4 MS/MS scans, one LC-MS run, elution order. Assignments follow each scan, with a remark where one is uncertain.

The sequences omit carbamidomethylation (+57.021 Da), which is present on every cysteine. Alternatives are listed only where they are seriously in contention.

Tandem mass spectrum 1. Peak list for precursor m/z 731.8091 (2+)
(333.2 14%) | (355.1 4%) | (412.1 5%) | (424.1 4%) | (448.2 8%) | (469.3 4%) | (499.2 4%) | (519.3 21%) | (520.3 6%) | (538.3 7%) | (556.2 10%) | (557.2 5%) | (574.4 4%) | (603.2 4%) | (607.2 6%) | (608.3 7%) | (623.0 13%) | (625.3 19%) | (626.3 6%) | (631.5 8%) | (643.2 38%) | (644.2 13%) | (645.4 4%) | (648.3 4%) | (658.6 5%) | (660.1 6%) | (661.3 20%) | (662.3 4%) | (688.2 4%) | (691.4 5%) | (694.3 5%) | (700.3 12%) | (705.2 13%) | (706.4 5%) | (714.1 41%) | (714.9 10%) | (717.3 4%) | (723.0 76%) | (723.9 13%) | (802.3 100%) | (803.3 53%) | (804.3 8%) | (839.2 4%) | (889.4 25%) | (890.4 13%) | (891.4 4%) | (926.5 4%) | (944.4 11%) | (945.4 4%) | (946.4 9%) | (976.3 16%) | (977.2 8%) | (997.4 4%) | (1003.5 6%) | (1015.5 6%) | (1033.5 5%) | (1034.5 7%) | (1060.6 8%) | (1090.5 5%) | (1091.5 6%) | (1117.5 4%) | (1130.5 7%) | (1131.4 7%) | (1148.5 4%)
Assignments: 333.2 is y3, 355.1 is b6-18, 412.1 is b7-18, 448.2 is y4, 469.3 is b8-18, 519.3 is y5, 520.3 is y5 M+1, 556.2 is b9-18, 557.2 is b9-18 M+1, 643.2 is b10-18, 644.2 is b10-18 M+1, 648.3 is y6, 661.3 is b10, 662.3 is b10 M+1, 688.2 is y7-17, 705.2 is y7, 706.4 is y7 M+1, 723.0 is p-18^2, 802.3 is y8, 803.3 is y8 M+1, 889.4 is y9, 890.4 is y9 M+1, 944.4 is b13, 945.4 is b13 M+1, 976.3 is y10, 977.2 is y10 M+1, 997.4 is b14-18, 1033.5 is y11, 1090.5 is y12
Sequences that fit:
1. GGSGGGGGSSPGEADTGR (99%)
Modified residues: none

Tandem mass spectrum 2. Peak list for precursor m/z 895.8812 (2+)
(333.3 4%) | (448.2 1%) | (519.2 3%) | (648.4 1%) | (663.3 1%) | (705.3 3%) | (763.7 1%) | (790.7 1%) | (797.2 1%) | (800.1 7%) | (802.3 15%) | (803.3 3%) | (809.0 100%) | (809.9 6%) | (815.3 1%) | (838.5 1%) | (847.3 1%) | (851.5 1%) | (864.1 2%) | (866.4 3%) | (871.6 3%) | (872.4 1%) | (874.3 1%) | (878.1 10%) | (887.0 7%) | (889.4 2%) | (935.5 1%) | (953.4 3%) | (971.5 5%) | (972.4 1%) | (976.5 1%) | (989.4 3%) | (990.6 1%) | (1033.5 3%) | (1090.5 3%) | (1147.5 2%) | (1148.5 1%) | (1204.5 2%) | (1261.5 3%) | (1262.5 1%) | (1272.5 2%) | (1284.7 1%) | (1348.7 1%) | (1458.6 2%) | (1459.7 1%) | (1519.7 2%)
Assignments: 333.3 is y3, 448.2 is y4, 519.2 is y5, 705.3 is y7, 802.3 is y8, 803.3 is y8 M+1, 809.0 is y20^2, 815.3 is b12, 887.0 is p-18^2, 889.4 is y9, 971.5 is b14-18, 972.4 is b14-18 M+1, 976.5 is y10, 989.4 is b14, 990.6 is b14 M+1, 1033.5 is y11, 1090.5 is y12, 1147.5 is y13, 1148.5 is y13 M+1, 1261.5 is y15, 1262.5 is y15 M+1, 1272.5 is b17, 1458.6 is b19, 1459.7 is b19 M+1, 1519.7 is y19
Sequences that fit:
1. SSPGGGSGGGGGSSPGEADTGR (99%)
Modified residues: none

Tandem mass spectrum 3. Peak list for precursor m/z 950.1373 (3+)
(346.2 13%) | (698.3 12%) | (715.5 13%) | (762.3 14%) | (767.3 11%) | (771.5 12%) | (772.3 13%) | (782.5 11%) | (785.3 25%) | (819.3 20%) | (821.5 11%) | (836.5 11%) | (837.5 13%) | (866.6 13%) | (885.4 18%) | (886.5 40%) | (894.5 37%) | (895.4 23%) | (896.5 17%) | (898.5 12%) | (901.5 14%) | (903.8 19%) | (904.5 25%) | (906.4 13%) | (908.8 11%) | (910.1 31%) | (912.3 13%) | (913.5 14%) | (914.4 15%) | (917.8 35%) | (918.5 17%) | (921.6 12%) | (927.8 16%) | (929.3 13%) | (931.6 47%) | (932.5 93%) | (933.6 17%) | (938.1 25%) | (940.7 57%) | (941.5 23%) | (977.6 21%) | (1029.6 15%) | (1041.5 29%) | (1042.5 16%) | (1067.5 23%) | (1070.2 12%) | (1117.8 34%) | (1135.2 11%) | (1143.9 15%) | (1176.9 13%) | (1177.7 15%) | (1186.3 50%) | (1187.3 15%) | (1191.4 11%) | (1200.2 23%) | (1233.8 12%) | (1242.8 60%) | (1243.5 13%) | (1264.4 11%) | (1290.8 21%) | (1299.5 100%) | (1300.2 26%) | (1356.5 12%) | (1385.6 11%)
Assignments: 346.2 is b3-18, 715.5 is b6, 772.3 is b7, 782.5 is b13^2, 819.3 is y8-18, 837.5 is y8, 894.5 is y9, 895.4 is y9 M+1, 901.5 is b8, 903.8 is b15^2, 910.1 is y16^2, 977.6 is b16^2, 1029.6 is b9, 1041.5 is y10, 1042.5 is y10 M+1, 1070.2 is b19^2, 1117.8 is y20^2, 1143.9 is b20^2, 1186.3 is y21^2, 1200.2 is b21^2, 1242.8 is y22^2, 1264.4 is b22^2, 1299.5 is y23^2
Sequences that fit:
1. HLIIHTGEKPYNCNEFGGAFIQSSK at M+1 (95%)
Modified residues: only the fixed ones

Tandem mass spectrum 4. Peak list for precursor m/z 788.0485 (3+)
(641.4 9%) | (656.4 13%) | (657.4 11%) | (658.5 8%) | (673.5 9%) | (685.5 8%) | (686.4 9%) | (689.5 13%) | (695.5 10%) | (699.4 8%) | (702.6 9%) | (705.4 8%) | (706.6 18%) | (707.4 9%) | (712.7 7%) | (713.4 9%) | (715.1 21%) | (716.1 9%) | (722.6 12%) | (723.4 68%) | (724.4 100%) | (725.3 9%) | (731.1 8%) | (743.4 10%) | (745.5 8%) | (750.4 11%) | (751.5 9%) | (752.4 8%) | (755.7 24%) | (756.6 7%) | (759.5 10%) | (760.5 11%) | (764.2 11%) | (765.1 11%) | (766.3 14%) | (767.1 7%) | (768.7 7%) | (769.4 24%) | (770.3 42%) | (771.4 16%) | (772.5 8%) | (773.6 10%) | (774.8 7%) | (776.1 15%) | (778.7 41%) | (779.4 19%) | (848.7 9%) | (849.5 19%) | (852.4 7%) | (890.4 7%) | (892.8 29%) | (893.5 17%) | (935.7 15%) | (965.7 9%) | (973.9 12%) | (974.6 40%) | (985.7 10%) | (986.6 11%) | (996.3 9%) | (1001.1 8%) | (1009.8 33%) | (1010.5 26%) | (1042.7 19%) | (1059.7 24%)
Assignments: 723.4 is b13^2, 1042.7 is b18^2
Sequences that fit:
1. TVQCKVTLLDGTEYSCDLEK at M+3 (75%)

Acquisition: Experimental condition: run type: standard; material: synthetic tryptic peptide pool. Instrument used: Orbitrap Fusion ETD. Fragmentation used: CID. Fragment masses are of low resolution, good to about 0.5 m/z. The peptides are synthetic standards.